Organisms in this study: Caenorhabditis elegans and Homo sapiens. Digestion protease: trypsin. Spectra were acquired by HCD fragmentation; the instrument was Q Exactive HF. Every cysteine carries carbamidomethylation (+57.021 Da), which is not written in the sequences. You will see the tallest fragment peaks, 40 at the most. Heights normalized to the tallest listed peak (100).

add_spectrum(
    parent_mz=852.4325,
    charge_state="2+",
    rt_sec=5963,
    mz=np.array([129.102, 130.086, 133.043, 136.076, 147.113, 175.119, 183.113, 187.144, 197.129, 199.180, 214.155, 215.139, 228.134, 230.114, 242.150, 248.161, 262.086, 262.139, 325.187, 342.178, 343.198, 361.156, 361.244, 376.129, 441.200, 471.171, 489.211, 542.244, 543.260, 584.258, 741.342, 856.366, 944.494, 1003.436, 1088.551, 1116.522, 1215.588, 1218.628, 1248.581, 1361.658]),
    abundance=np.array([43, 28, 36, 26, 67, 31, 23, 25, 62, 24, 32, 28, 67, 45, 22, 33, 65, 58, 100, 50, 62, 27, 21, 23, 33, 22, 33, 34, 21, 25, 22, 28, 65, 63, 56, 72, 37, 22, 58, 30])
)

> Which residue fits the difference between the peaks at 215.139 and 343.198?
Spacing 128.059 -> glutamine (Q), residue mass 128.059.

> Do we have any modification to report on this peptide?
No reportable modification.

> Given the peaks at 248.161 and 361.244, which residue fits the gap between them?
They sit 113.083 apart, and that matches leucine or isoleucine (L/I) (residue mass 113.084).

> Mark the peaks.
129.102: y1-H2O, 130.086: y1-NH3, 133.043: Imm-C(cam), 147.113: y1, 187.144: a2, 197.129: b2-H2O, 215.139: b2, 248.161: y2, 325.187: b3-H2O, 343.198: b3, 361.244: y3, 471.171: internal PDEE, 584.258: internal PDEEL, 944.494: y8, 1088.551: y10, 1248.581: y11, 1361.658: y12

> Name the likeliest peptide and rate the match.
ITQLCGSPDEELLTK (99%)

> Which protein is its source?
Mitogen-activated protein kinase pmk-3 (pmk-3, O44514, Caenorhabditis elegans), residues 341 to 355.

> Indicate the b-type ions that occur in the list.
b2 and b3.